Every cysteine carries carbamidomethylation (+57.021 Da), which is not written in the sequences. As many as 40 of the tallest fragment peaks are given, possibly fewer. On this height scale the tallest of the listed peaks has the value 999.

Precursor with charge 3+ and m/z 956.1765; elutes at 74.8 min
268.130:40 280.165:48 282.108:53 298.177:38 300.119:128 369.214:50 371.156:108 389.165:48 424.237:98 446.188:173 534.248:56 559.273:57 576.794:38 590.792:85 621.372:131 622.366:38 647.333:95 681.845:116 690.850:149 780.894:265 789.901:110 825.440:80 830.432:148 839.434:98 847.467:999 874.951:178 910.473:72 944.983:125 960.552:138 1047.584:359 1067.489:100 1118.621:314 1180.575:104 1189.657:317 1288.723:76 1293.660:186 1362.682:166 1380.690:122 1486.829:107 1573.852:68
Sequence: [+42.0106]-SSTAGLFSHHLLSPTVAASLPEGYILR
How sure: 0.99
Theoretical neutral mass: 2865.5025 Da
Precursor mass error: +1.8 ppm
Intensity explained: 93%
Backbone bonds with an ion: 14 of 26
Fragment annotation: y(7) = 847.467; y(9) = 1047.584; y(11) = 1189.657; y(10) = 1118.621; b(15)-H2O²⁺ = 780.894; b(12) = 1293.660; b(17)²⁺ = 874.951; b(5) = 446.188; b(13)-H2O = 1362.682; b(13)²⁺ = 690.850; y(8) = 960.552; y(5) = 621.372; b(3)-H2O = 300.119; b(19)-H2O²⁺ = 944.983; b(13) = 1380.690; b(13)-H2O²⁺ = 681.845; b(15)²⁺ = 789.901; b(4)-H2O = 371.156; y(14) = 1486.829; b(11) = 1180.575; b(10) = 1067.489; b(16)²⁺ = 839.434; y(7)²⁺ = 424.237; b(12)²⁺ = 647.333; b(11)²⁺ = 590.792; y(12) = 1288.723; b(18)²⁺ = 910.473; y(15) = 1573.852; b(6) = 559.273; b(10)²⁺ = 534.248; internal PTVA = 369.214; internal LSP-H2O = 280.165; b(4) = 389.165; internal LSP = 298.177

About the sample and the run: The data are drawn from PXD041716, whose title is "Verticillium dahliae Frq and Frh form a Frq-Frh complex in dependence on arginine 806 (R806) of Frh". Derived from Verticillium dahliae JR2. Experimental condition: strain: JR2; material: mycelium; medium: simulated xylem medium (liquid); time: 2 days. Proteins were subjected to digestion with trypsin. Instrument: Q Exactive HF (fragmentation by HCD).